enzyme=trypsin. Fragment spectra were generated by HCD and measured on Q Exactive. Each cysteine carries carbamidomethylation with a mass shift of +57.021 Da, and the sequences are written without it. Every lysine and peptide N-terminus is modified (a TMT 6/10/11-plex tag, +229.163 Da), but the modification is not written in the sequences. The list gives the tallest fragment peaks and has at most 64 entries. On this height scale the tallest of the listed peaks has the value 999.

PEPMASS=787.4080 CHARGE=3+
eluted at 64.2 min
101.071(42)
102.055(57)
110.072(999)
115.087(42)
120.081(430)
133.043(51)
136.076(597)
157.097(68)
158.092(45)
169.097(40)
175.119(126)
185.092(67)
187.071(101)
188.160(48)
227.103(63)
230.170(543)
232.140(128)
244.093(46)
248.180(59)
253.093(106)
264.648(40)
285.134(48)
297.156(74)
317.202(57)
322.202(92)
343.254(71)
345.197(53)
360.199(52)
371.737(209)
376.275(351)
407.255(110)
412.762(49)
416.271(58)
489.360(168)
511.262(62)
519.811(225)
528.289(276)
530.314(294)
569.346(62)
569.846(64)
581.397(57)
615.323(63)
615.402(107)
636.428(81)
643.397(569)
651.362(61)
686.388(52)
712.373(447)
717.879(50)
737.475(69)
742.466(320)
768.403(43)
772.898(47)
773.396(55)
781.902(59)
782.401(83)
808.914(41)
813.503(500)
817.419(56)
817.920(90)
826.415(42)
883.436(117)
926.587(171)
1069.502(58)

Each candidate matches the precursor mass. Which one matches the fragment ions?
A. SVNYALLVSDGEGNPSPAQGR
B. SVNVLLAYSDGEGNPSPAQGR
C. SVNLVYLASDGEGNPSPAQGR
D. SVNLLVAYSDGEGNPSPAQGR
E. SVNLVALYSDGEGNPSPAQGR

E: SVNLVALYSDGEGNPSPAQGR. Counting the matched b and y ions gives 13 for A, 15 for B, 15 for C, 15 for D and 17 for E.

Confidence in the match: 0.99
Fragment ions:
y1 175.119
y2 232.140
y3 360.199
y5 528.289
y5++ 264.648
y6 615.323
y7 712.373
y8 826.415
y9 883.436
y11 1069.502
b1 317.202
b2 416.271
b3 530.314
b4 643.397
b5 742.466
b6 813.503
b7 926.587
y1-NH3 158.092
y5-NH3 511.262
a4 615.402
internal PS-CO 157.097
internal PA 169.097
internal PS 185.092
internal GE 187.071
internal GEG 244.093
internal PAQ 297.156
imm. Q 101.071
imm. E 102.055
imm. Y 136.076
whole tag 230.170